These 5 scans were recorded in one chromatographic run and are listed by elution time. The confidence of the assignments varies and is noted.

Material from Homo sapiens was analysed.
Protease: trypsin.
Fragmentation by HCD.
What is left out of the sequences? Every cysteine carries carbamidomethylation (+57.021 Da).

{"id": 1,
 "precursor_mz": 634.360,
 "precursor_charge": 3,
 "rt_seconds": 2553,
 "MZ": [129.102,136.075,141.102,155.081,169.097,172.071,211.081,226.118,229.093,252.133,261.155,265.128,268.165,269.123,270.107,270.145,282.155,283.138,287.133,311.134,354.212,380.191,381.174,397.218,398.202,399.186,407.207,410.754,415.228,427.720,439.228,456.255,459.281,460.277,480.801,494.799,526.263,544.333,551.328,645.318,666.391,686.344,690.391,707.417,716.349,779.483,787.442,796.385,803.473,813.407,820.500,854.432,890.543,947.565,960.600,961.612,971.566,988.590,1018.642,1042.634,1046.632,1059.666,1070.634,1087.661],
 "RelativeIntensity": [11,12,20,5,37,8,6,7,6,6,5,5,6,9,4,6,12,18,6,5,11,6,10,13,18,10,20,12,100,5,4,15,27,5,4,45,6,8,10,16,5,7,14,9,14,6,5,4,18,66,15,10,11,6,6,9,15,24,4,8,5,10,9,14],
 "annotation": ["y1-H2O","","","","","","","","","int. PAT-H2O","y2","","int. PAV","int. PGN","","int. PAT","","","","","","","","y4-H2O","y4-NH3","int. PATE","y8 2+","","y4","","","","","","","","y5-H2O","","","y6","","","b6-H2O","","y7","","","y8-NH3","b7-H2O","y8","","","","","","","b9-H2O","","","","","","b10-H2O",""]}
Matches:
* (+42.01)-GLRPLELPAVPATEPGNK: 0.90
PTMs: acetylation on the N-terminus; Share of listed intensity explained: 44%; Protein: Spindlin interactor and repressor of chromatin-binding protein (SPINDOC, Q9BUA3); Location: 195-212; Protein's organism: Homo sapiens; Stretches of unproven order: G1-V10, T13-E14, P15-G16, N17-K18

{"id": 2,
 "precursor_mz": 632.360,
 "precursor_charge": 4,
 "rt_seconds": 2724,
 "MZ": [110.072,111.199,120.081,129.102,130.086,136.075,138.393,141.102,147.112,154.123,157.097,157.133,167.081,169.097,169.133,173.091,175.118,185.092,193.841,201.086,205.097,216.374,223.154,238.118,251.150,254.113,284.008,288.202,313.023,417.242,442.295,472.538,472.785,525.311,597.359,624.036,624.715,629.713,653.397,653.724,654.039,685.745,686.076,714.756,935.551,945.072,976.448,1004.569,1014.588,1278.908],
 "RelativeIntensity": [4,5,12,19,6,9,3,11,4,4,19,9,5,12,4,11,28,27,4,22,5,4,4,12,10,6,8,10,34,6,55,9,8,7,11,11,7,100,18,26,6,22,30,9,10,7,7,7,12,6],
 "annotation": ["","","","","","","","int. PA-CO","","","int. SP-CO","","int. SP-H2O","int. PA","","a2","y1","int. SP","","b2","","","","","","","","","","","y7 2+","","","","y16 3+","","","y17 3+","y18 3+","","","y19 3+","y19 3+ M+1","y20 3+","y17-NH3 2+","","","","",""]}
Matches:
* AESPSPAPPPGLRGTLDLQVIRVR: 0.90
PTMs: none; Share of listed intensity explained: 57%; Protein: Spindlin interactor and repressor of chromatin-binding protein (SPINDOC, Q9BUA3); Location: 306-329; Protein's organism: Homo sapiens; Stretches of unproven order: A1-E2, S3-P4, P9-D17, L18-V23

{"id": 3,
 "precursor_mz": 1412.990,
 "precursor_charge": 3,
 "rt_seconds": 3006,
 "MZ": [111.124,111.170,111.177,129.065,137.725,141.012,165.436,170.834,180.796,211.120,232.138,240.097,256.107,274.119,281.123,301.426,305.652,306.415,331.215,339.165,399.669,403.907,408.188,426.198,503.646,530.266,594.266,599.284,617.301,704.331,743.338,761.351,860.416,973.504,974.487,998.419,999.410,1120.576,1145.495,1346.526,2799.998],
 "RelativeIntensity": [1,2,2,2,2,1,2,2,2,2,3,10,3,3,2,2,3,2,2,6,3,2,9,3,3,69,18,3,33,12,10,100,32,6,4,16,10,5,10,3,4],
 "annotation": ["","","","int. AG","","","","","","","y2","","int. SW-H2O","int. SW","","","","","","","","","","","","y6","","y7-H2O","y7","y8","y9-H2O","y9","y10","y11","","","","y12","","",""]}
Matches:
* TPPPRPSPLEAGSDGCEEPKQQVSWEQEFLVGSSPGGSGR: 0.60
* other: 0.40

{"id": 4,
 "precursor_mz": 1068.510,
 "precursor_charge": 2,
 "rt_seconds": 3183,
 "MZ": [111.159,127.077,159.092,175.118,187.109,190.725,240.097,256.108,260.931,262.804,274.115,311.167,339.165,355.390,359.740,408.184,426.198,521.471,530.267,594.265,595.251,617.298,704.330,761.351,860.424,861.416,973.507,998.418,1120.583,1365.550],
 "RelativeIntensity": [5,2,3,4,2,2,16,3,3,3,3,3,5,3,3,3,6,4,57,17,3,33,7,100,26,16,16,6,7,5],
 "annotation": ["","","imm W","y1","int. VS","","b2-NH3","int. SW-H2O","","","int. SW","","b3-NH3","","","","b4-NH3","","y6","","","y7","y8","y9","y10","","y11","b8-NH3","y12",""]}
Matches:
* QQVSWEQEFLVGSSPGGSGR with an M+1 precursor: 0.90
PTMs: none; Share of listed intensity explained: 80%; Protein: Spindlin interactor and repressor of chromatin-binding protein (SPINDOC, Q9BUA3); Location: 69-88; Protein's organism: Homo sapiens; Stretches of unproven order: Q1-E8, P15-G19

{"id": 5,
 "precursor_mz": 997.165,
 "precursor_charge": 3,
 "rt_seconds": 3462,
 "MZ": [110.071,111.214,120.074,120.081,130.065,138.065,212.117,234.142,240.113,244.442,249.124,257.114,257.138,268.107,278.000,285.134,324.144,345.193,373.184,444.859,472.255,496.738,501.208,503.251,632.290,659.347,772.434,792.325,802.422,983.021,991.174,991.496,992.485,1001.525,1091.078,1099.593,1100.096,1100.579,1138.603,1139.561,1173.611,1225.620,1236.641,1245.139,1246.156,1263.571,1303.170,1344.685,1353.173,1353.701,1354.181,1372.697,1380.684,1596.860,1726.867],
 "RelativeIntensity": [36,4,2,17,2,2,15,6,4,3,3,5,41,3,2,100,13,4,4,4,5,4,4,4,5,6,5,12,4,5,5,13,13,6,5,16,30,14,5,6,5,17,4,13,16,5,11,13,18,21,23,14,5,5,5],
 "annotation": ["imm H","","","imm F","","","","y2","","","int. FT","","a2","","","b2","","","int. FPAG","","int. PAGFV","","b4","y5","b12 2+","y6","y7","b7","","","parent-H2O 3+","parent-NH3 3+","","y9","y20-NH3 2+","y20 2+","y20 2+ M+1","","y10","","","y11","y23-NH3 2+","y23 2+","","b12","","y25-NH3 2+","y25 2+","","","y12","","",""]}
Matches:
* HFTDGSFPAGFVLQLFSHTQLRGPDSK: 0.90
PTMs: none; Share of listed intensity explained: 68%; Protein: Spindlin interactor and repressor of chromatin-binding protein (SPINDOC, Q9BUA3); Location: 264-290; Protein's organism: Homo sapiens; Stretches of unproven order: H1-F2, T3-D4, G5-F7, P8-V12, L13-L15, T19-Q20, G23-D25, S26-K27